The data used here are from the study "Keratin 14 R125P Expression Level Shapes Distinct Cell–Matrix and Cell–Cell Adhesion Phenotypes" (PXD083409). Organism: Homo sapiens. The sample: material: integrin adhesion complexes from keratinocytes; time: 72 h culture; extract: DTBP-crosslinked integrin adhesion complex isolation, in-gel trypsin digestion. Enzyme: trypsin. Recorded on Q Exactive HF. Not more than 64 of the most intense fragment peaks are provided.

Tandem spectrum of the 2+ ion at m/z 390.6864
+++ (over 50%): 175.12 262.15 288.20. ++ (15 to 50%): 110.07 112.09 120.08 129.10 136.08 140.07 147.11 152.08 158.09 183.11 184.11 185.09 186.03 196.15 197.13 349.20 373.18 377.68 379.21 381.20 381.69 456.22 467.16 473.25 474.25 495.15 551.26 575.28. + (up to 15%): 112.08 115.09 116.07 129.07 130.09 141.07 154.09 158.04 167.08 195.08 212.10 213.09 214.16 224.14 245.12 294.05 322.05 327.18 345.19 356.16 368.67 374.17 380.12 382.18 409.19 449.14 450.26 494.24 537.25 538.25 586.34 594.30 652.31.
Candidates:
1. EQGFGSR (low)
Measured neutral mass: 779.358 Da
Peak assignments: 175.12: y1; 262.15: y2; 158.09: y1-17; 245.12: y2-17; 381.69: precursor-18(2+); 112.09: imm. R-17; 120.08: imm. F